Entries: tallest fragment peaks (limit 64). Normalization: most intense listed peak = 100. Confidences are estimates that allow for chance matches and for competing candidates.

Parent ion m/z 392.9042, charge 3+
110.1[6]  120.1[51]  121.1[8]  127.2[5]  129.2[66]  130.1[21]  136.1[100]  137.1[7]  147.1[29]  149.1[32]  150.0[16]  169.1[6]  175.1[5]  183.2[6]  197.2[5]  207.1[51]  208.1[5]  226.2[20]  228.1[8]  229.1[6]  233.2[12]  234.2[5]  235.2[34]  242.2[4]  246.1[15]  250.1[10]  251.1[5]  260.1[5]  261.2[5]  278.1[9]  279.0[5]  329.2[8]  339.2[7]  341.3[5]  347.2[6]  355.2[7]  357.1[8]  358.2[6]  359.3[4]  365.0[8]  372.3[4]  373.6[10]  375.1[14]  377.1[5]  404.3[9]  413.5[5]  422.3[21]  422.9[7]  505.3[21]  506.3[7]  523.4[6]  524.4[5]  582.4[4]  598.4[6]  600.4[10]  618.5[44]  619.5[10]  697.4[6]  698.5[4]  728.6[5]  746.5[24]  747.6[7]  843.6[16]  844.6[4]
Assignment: AYVPKLTGTVK (very high)
Mods: none | Matched intensity: 57% | Backbone bonds with an ion: 9 of 10 | Source protein: Nexilin (Nexn, Q7TPW1) | Position in protein: 29-39 | Taxon: Mus musculus | Observed mass: 1175.691 Da | Order not fixed by the main ion series: A1-Y2
Identified fragments: 129.2 y1-18, 136.1 imm. Y, 147.1 y1, 207.1 a2, 228.1 y2-18, 235.2 b2, 246.1 y2, 329.2 y3-18, 347.2 y3, 373.6 y7^2, 404.3 y4, 422.3 y8^2, 505.3 y5, 506.3 y5 M+1, 600.4 y6-18, 618.5 y6, 619.5 y6 M+1, 746.5 y7, 747.6 y7 M+1, 843.6 y8, 844.6 y8 M+1

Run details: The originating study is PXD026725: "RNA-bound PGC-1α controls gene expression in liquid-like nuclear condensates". The sample under study is from Mus musculus. The protease here was trypsin. Fragment m/z values are accurate only to about 0.5.